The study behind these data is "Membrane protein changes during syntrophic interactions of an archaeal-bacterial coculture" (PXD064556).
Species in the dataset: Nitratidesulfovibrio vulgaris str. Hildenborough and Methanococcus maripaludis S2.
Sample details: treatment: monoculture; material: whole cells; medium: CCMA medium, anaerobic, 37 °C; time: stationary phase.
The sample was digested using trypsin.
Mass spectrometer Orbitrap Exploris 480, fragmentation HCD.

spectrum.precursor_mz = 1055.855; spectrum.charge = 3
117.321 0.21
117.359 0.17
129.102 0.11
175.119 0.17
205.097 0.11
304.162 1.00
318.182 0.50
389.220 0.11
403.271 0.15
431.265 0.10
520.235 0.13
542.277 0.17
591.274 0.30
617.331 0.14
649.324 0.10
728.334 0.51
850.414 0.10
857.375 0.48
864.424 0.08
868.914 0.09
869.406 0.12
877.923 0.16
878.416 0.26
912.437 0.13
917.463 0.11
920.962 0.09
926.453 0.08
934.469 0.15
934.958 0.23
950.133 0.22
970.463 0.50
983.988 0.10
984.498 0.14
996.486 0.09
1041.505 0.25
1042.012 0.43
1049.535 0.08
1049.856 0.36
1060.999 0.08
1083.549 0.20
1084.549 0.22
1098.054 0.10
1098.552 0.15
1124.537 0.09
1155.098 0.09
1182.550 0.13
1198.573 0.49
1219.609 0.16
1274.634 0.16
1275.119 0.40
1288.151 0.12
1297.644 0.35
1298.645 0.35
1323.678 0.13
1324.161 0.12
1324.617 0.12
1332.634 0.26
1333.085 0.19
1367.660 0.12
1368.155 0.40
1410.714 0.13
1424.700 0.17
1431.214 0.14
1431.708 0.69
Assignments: y1 (175.119); b2 (205.097); y2 (304.162); b3 (318.182); a4 (403.271); b4 (431.265); y4 (520.235); y9++ (542.277); y5 (591.274); b6 (617.331); y11++ (649.324); y6 (728.334); y7 (857.375); b16-H2O++ (869.406); b16++ (878.416); b9 (917.463); b17-NH3++ (926.453); b17++ (934.958); y8 (970.463); b18++ (984.498); b19++ (1042.012); p-H2O+++ (1049.856); y18++ (1060.999); y9 (1083.549); y9 iso1 (1084.549); b20++ (1098.552); b21++ (1155.098); y20++ (1182.550); y10 (1198.573); b22++ (1219.609); y22++ (1275.119); b23++ (1288.151); y11 (1297.644); y11 iso1 (1298.645); y23++ (1332.634); y24++ (1368.155); y12 (1410.714); b13 (1424.700); b26++ (1431.708)
Possible identities:
  FGIIADGKDKEYSN[+0.9840]SEIVDILEHATDER [likely, 65%]
  FGLIADGKDKEYSN[+0.9840]SEIVDILEHATDER [long shot, 15%]
  something unlisted [long shot, 20%]
These differ only by I and L, which have the same mass.
Neutral mass: 3164.543 Da